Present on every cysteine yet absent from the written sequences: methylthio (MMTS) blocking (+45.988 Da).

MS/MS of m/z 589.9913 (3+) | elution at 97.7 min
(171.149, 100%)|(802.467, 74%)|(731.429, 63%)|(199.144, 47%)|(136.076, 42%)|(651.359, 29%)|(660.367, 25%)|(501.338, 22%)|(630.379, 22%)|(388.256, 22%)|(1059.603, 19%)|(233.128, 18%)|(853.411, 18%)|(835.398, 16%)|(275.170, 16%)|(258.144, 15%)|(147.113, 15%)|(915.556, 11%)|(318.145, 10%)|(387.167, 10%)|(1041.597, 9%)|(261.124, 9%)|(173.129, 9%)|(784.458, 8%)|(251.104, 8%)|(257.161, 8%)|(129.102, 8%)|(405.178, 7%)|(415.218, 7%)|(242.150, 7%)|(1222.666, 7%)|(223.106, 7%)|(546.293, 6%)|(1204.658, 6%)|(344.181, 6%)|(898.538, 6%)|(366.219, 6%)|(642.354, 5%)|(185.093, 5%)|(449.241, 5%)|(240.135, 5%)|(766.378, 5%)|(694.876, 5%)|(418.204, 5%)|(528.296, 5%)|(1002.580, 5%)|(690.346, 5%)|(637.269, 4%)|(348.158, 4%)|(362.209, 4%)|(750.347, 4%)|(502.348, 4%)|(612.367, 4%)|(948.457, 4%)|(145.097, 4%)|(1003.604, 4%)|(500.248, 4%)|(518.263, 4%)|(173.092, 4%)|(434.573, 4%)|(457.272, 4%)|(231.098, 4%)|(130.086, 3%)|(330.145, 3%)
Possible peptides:
  VVYSPYGSLATEILQK 0.99
Elemental formula: C82H130N18O25
Calculated monoisotopic mass: 1766.9455 Da
Intensity explained: 90%
Cleavages seen: 14 of 15
Source protein: UDP-glucuronosyltransferase 1A1 (Ugt1a1, Q64550)
Organism: Rattus norvegicus
Annotated peaks:
(171.149, 100%) "a2"|(802.467, 74%) "y7"|(731.429, 63%) "y6"|(199.144, 47%) "b2"|(136.076, 42%) "immonium Y"|(651.359, 29%) "y12-H2O(2+)"|(660.367, 25%) "y12(2+)"|(501.338, 22%) "y4"|(630.379, 22%) "y5"|(388.256, 22%) "y3"|(1059.603, 19%) "y10"|(233.128, 18%) "internal PY-CO"|(853.411, 18%) "b8"|(835.398, 16%) "b8-H2O"|(275.170, 16%) "y2"|(258.144, 15%) "y2-NH3"|(147.113, 15%) "y1"|(915.556, 11%) "y8"|(318.145, 10%) "internal PYG"|(387.167, 10%) "n/a"|(1041.597, 9%) "y10-H2O"|(261.124, 9%) "internal PY"|(173.129, 9%) "n/a"|(784.458, 8%) "y7-H2O"|(251.104, 8%) "internal YS"|(257.161, 8%) "y2-H2O"|(129.102, 8%) "y1-H2O"|(405.178, 7%) "internal SPYG"|(415.218, 7%) "internal LATE"|(242.150, 7%) "internal LQ"|(1222.666, 7%) "y11"|(223.106, 7%) "internal YS-CO"|(546.293, 6%) "b5"|(1204.658, 6%) "y11-H2O"|(344.181, 6%) "internal TEI"|(898.538, 6%) "n/a"|(366.219, 6%) "y6(2+)"|(642.354, 5%) "n/a"|(185.093, 5%) "internal SP"|(449.241, 5%) "b4"|(240.135, 5%) "n/a"|(766.378, 5%) "b7"|(694.876, 5%) "y13-H2O(2+)"|(418.204, 5%) "n/a"|(528.296, 5%) "n/a"|(1002.580, 5%) "y9"|(690.346, 5%) "n/a"|(637.269, 4%) "n/a"|(348.158, 4%) "internal YSP"|(362.209, 4%) "b3"|(750.347, 4%) "n/a"|(502.348, 4%) "n/a"|(612.367, 4%) "y5-H2O"|(948.457, 4%) "n/a"|(145.097, 4%) "internal AT-CO"|(1003.604, 4%) "n/a"|(500.248, 4%) "n/a"|(518.263, 4%) "internal PYGSL"|(173.092, 4%) "internal AT"|(434.573, 4%) "n/a"|(457.272, 4%) "n/a"|(231.098, 4%) "internal TE"|(130.086, 3%) "y1-NH3"|(330.145, 3%) "internal YSP-H2O"

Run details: Derived from Rattus norvegicus. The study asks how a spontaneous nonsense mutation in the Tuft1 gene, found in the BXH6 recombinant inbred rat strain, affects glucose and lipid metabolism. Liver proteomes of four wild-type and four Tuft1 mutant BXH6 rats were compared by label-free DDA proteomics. Conditions of this sample: strain: BXH6 recombinant inbred; material: liver; genotype: Tuft1 nonsense mutant. enzyme=trypsin. Note that the data were acquired on Orbitrap Exploris 480 with HCD fragmentation.